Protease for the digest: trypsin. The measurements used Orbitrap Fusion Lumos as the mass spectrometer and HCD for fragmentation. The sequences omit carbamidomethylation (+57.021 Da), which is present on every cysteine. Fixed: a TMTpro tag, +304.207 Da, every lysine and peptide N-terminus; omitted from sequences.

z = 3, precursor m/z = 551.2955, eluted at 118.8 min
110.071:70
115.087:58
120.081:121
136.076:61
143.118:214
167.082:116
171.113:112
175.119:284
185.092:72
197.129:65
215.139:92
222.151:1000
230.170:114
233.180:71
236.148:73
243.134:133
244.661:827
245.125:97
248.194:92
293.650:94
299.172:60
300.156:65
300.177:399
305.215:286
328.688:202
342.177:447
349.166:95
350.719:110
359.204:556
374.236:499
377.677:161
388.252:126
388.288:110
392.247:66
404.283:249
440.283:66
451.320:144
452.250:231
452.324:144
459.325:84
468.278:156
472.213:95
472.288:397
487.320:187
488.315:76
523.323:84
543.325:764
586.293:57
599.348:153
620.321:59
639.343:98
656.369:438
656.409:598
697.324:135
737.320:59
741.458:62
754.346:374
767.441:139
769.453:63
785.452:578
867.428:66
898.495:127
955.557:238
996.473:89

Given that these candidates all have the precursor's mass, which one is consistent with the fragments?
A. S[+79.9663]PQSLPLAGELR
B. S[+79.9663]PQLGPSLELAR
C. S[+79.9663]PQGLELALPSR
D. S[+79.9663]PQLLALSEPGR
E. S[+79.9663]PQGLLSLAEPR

Choose C, S[+79.9663]PQGLELALPSR.

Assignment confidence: 99%
Fragment ions: 543.325 y5 | 656.409 y6 | 785.452 y7 | 359.204 y3 | 342.177 y3-NH3 | 656.369 b4-H3PO4 | 472.288 y4 | 754.346 b4 | 305.215 whole tag | 175.119 y1 | 955.557 y9 | 143.118 int(GL-CO) | 599.348 b3-H3PO4 | 767.441 y7-H2O | 697.324 b3 | 243.134 int(LE) | 898.495 b6-H3PO4 | 167.082 int(PS-H2O) | 171.113 int(GL) | 245.125 y2-NH3 | 472.213 b1 | 215.139 int(LE-CO) | 996.473 b6 | 185.092 int(PS) | 867.428 b5 | 300.156 int(GLE) | 769.453 b5-H3PO4 | 299.172 int(QGL) | 737.320 b4-NH3